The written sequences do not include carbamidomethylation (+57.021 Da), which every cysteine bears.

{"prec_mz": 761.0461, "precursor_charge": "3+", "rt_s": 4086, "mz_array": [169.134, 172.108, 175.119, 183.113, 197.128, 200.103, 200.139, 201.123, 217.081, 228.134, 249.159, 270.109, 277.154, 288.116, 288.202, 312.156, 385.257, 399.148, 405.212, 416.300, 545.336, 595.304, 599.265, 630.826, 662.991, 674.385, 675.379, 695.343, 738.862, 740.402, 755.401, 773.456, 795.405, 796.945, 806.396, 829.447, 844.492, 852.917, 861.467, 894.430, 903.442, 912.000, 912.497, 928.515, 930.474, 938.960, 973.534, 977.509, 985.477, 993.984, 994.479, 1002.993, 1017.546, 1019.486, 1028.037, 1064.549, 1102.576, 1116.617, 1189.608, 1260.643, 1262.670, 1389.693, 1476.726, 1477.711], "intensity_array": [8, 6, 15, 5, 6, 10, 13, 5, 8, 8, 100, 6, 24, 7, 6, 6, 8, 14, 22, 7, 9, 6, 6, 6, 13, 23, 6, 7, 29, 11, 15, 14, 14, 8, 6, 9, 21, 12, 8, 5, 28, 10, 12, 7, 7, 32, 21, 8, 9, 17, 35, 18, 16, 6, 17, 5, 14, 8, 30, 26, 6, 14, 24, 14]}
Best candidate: YIQATDLSEASEEAVEEKLR (very high, 99%)
Modifications: none; Precursor error: +1.9 ppm; Intensity explained: 70%; Cleavages seen: 18 of 19; Protein: ADF-H domain-containing protein (100113672, A0A7M7LJ61); Residues: 124-143; Protein's organism: Nasonia vitripennis; Neutral mass: 2280.116 Da; Residues the ladder does not order: Y1-I2
Peak identities: a(2) = 249.159; y(18)-17^2 = 994.479; y(17)^2 = 938.960; y(10) = 1189.608; y(13)^2 = 738.862; y(16)^2 = 903.442; y(11) = 1260.643; b(2) = 277.154; y(13) = 1476.726; y(5) = 674.385; b(3) = 405.212; y(7) = 844.492; y(8) = 973.534; y(18)^2 = 1002.993; y(18)-18^2 = 993.984; y(1) = 175.119; y(6) = 773.456; y(12) = 1389.693; y(14)^2 = 795.405; y(9) = 1102.576; y(3)-17^2 = 200.139; y(15)^2 = 852.917; int. QA = 200.103; y(4) = 545.336; int. TD = 217.081; y(12)^2 = 695.343; y(3) = 416.300; y(11)^2 = 630.826; y(2) = 288.202; y(10)^2 = 595.304; int. QA-28 = 172.108; int. LS = 201.123; int. LS-18 = 183.113; y(16)-18^2 = 894.430

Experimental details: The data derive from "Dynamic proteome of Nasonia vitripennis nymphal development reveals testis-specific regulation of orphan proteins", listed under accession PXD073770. The material is from Nasonia vitripennis. Proteins were proteolysed with trypsin. Acquisition instrument: Q Exactive HF.